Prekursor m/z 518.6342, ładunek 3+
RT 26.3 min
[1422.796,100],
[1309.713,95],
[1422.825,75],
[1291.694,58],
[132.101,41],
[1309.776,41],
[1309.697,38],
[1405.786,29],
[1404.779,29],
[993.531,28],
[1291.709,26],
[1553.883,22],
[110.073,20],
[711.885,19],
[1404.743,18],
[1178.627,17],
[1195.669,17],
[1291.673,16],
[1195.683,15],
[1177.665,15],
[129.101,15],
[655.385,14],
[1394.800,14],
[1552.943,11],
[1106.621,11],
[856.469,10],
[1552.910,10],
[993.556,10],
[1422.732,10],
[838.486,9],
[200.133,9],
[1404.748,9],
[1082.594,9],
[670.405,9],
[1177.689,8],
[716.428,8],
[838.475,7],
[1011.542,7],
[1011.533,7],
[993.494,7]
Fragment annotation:
m/z 132.101: y1
m/z 838.475: y8
m/z 716.428: b6
m/z 1011.533: b9
m/z 1195.669: b11
m/z 1309.697: b12
m/z 1422.796: b13
m/z 711.885: b13^2
m/z 1309.713: y12-NH3
m/z 655.385: y12-NH3^2
m/z 856.469: b8-H2O
m/z 993.531: b9-H2O
m/z 1106.621: b10-H2O
m/z 1177.665: b11-H2O
m/z 1178.627: b11-NH3
m/z 1291.694: b12-H2O
m/z 1404.779: b13-H2O
m/z 1405.786: b13-NH3
m/z 200.133: a2
m/z 1394.800: a13
m/z 1553.883: precursor
m/z 110.073: Imm-H
Candidate: QVKNFVASHIANIL
Assignment confidence: 0.90
Error: +5.3 ppm
Intensity explained: 67%
Bonds covered: 5 of 13
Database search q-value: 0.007
Source protein: Apolipoprotein B-100 (APOB, P04114)
Protein positions: 588-601

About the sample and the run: The sample was taken from Homo sapiens. Recorded for this sample: run type: fraction series; strain: IHW09075; material: HLA-homozygous B lymphoblastoid cells; medium: RPMI with 15% fetal bovine serum and sodium pyruvate; extract: HLA-DQ-bound peptides (SPVL3 antibody affinity eluate); fraction: RP-HPLC fraction 24. Enzyme field: none; sample not digested. Spectra from TripleTOF 5600.